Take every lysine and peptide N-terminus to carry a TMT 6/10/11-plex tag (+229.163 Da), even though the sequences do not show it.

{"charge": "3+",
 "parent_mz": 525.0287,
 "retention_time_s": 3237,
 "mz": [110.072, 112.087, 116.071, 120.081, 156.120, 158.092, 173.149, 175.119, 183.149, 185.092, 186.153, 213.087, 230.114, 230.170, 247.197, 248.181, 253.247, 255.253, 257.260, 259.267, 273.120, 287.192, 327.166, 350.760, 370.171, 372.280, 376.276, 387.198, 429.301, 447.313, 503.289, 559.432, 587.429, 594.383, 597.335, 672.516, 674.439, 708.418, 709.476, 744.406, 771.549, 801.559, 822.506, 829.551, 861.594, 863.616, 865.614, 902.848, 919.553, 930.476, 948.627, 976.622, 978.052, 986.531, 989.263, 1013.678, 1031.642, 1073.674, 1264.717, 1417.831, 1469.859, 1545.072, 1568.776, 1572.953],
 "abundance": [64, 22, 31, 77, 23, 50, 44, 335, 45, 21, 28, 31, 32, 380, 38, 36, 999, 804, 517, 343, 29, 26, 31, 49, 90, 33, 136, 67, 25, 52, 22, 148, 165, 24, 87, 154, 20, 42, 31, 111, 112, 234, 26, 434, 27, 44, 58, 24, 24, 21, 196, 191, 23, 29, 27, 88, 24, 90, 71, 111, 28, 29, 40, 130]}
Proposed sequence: KLALELAK
How sure: fairly confident
Modified residues: only the fixed ones
Molecular formula: C65[13C]12H136N13[15N]3O17
Bonds covered: 6 of 7
Protein: Protein DJ-1 B (KIW84_056706, A0A9D4X3Y5)
Organism: Pisum sativum
Measured neutral mass: 1572.064 Da
Stretches of unproven order: L4-E5
What each peak is: 230.170 [intact tag]; 350.760 [b2++]; 376.276 [y1]; 429.301 [y2-H2O]; 447.313 [y2]; 559.432 [a1]; 587.429 [b1]; 672.516 [a2]; 771.549 [b3]; 1013.678 [b5]
Apparently also in the isolation window: KIEFPLPDR [z=3] - 175.119 [y1]; 387.198 [y3]; 597.335 [y5]; 744.406 [y6]; 829.551 [b3]; 976.622 [b4]; 986.531 [y8]; 1073.674 [b5]

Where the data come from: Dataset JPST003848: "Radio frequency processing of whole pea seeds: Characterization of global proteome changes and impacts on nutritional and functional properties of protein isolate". Source species: Lathyrus oleraceus subsp. oleraceus. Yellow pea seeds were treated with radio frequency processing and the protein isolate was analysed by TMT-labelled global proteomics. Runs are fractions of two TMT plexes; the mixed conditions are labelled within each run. The sample: material: seed protein isolate. The proteins were cleaved with trypsin. Note that the instrument was Q Exactive.